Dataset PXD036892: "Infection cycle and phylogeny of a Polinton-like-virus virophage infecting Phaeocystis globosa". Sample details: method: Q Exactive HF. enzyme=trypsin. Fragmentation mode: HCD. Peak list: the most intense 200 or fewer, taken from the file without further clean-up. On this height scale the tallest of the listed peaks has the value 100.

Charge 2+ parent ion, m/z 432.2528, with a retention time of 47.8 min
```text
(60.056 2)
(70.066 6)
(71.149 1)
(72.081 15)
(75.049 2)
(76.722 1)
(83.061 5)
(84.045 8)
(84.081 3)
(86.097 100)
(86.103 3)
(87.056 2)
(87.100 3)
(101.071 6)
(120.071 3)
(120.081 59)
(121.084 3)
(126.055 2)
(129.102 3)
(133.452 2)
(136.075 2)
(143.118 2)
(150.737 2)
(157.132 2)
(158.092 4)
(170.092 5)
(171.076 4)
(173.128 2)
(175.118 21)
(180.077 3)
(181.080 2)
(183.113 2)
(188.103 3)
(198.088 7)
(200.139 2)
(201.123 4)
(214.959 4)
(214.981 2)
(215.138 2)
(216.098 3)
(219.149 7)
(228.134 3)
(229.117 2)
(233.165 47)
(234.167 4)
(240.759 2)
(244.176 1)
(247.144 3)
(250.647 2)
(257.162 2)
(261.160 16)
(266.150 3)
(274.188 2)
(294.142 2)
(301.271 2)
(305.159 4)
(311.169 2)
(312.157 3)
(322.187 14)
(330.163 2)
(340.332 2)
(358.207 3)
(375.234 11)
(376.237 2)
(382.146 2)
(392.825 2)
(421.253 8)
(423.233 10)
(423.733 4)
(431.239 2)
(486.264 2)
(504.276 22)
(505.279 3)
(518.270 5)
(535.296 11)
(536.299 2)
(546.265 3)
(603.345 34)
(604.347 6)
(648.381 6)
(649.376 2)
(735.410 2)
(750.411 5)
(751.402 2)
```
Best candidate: LFVETVR
ID confidence: almost certain
PTMs: none
Calculated mass: 862.4913 Da
Bonds covered: 6 of 6
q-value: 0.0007
Peak assignments: y1 175.118; y2 274.188; y3 375.234; y4 504.276; y5 603.345; y6 750.411; b2 261.160; y1-NH3 158.092; y2-NH3 257.162; y3-NH3 358.207; y4-H2O 486.264; a2 233.165; int TV-CO 173.128; int TV-H2O 183.113; int TV 201.123; int FV-CO 219.149; int VE 229.117; int FV 247.144; int VET-H2O 312.157; int VET 330.163; imm. V 72.081; imm. E-H2O 84.045; imm. L/I 86.097; imm. F 120.081; imm. L/I iso1 87.100; imm. F iso1 121.084; a2 iso1 234.167; y3 iso1 376.237; y4 iso1 505.279; y5 iso1 604.347
Apparently also in the isolation window: QSLNVFR/2 at m/z 432.24, with b2 216.098; y2 322.187; y3 421.253; y4 535.296; y5 648.381; y6 735.410